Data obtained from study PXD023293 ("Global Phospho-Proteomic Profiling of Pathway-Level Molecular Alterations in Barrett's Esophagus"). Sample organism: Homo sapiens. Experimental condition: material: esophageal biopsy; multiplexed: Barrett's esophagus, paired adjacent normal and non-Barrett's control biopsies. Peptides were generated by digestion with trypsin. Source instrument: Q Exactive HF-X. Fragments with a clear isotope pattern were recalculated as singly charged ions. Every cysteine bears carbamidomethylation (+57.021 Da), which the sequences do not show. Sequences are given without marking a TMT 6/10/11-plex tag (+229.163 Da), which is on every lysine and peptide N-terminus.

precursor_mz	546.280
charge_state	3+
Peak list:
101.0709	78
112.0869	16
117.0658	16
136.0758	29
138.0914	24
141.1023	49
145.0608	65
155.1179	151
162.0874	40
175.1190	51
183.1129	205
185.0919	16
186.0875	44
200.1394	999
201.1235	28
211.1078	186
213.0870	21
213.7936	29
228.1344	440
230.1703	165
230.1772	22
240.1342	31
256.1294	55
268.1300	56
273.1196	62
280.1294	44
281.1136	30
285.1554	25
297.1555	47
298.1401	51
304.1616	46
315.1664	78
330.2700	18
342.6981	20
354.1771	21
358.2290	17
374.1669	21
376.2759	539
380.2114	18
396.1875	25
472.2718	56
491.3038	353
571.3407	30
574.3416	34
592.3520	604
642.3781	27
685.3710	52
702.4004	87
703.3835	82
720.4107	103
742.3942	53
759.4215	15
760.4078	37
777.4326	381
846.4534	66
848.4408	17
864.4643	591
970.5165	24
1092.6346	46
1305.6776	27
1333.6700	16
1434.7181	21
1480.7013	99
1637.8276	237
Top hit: QNVAYNREEER
Estimated confidence: highly likely
Modifications: only the fixed ones
Elemental formula: C65[13C]4H110N21[15N]O24
Calculated monoisotopic mass: 1635.8168 Da
Matched intensity: 8%
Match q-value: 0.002
Source protein: Receptor-interacting serine/threonine-protein kinase 1 (RIPK1, Q13546)
Residues: 401-411
Organism: Homo sapiens
Fragment assignments: 101.0709: imm(Q); 112.0869: imm(R-NH3); 136.0758: imm(Y); 175.1190: y1+; 230.1703: tag ion; 304.1616: y2+; 358.2290: b1+; 472.2718: b2+; 571.3407: b3+; 642.3781: b4+; 1305.6776: a9+; 1333.6700: b9+